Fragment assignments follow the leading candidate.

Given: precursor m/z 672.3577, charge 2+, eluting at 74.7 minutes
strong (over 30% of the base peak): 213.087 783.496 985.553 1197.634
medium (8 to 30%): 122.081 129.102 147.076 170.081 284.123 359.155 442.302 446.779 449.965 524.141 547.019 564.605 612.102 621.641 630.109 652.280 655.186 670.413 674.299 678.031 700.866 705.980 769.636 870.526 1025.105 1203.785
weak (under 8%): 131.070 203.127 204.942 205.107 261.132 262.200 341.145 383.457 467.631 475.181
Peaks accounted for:
147.076	y2 +AG
359.155	y4 +PD
674.299	y7 +ISD
442.302	b4
670.413	b6 +DI
783.496	b7 +I
870.526	b8 +S
985.553	b9 +D
1197.634	b11 +PD
341.145	y4-18
213.087	internal-DP
284.123	internal-PDA
Match: KSLLDIISDPDAG - 0.99
PTMs: none; Precursor mass error: +2.1 ppm; Intensity explained: 53%; Source protein: Sec1 family domain-containing protein 1 (SCFD1, A0AAA9RXC4); Neutral mass: 1342.701 Da

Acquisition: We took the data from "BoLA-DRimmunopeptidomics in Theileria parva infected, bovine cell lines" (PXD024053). The sample was sourced from Bos taurus. Prep note: protease digestion skipped.